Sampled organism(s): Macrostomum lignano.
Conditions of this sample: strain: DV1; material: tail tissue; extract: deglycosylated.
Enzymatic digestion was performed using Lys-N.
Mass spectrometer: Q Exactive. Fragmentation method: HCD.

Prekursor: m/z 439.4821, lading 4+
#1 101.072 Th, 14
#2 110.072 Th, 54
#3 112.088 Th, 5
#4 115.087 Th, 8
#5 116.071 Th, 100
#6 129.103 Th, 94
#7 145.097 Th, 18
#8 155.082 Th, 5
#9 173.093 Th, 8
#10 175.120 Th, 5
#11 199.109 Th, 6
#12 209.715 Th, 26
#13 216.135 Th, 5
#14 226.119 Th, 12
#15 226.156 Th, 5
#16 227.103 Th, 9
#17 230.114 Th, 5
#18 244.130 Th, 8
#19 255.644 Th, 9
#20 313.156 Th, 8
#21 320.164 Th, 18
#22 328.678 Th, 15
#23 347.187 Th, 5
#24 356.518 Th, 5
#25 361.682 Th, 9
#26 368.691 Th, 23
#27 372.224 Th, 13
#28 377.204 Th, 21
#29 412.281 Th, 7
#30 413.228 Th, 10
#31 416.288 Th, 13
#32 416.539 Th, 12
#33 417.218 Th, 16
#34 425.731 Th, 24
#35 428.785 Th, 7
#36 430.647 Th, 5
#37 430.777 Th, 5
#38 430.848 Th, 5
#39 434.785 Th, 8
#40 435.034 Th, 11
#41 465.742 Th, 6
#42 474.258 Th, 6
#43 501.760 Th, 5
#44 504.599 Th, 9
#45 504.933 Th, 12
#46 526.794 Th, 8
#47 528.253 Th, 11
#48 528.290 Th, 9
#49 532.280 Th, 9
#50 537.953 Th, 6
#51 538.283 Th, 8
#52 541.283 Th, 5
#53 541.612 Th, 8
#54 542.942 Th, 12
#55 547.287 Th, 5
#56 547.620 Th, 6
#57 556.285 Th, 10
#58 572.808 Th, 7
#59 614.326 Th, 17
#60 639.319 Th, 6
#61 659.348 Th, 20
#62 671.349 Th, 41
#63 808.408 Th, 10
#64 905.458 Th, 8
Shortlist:
#1 KDQRQPPPHGPRTGSP	almost certain
Mods: none | Formula: C74H119N27O23 | Theoretical neutral mass: 1753.8972 Da | Matched intensity: 59% | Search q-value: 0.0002 | Neutral mass: 1753.899 Da | Residues the ladder does not order: Q3-R4, P11-S15
Fragment ions:
#1 101.072 Th, 14 imm(Q)
#2 110.072 Th, 54 imm(H)
#3 112.088 Th, 5 imm(R-NH3)
#4 115.087 Th, 8 n/a
#5 116.071 Th, 100 y1
#6 129.103 Th, 94 n/a
#7 145.097 Th, 18 n/a
#8 155.082 Th, 5 GP internal
#9 173.093 Th, 8 n/a
#10 175.120 Th, 5 n/a
#11 199.109 Th, 6 n/a
#12 209.715 Th, 26 n/a
#13 216.135 Th, 5 a2
#14 226.119 Th, 12 b2-H2O
#15 226.156 Th, 5 n/a
#16 227.103 Th, 9 b2-NH3
#17 230.114 Th, 5 n/a
#18 244.130 Th, 8 b2
#19 255.644 Th, 9 b4-H2O++
#20 313.156 Th, 8 n/a
#21 320.164 Th, 18 b5-NH3++
#22 328.678 Th, 15 b5++
#23 347.187 Th, 5 n/a
#24 356.518 Th, 5 n/a
#25 361.682 Th, 9 n/a
#26 368.691 Th, 23 b6-NH3++
#27 372.224 Th, 13 n/a
#28 377.204 Th, 21 b6++
#29 412.281 Th, 7 n/a
#30 413.228 Th, 10 QRQ internal
#31 416.288 Th, 13 n/a
#32 416.539 Th, 12 n/a
#33 417.218 Th, 16 b7-NH3++
#34 425.731 Th, 24 b7++
#35 428.785 Th, 7 n/a
#36 430.647 Th, 5 n/a
#37 430.777 Th, 5 n/a
#38 430.848 Th, 5 n/a
#39 434.785 Th, 8 n/a
#40 435.034 Th, 11 n/a
#41 465.742 Th, 6 b8-NH3++
#42 474.258 Th, 6 b8++
#43 501.760 Th, 5 y10++
#44 504.599 Th, 9 y14+++
#45 504.933 Th, 12 y14+++ iso1
#46 526.794 Th, 8 n/a
#47 528.253 Th, 11 DQRQ internal
#48 528.290 Th, 9 b4
#49 532.280 Th, 9 n/a
#50 537.953 Th, 6 n/a
#51 538.283 Th, 8 n/a
#52 541.283 Th, 5 y11-H2O++
#53 541.612 Th, 8 n/a
#54 542.942 Th, 12 y15+++
#55 547.287 Th, 5 b15+++
#56 547.620 Th, 6 b15+++ iso1
#57 556.285 Th, 10 n/a
#58 572.808 Th, 7 n/a
#59 614.326 Th, 17 y6
#60 639.319 Th, 6 b5-NH3
#61 659.348 Th, 20 n/a
#62 671.349 Th, 41 y7
#63 808.408 Th, 10 y8
#64 905.458 Th, 8 y9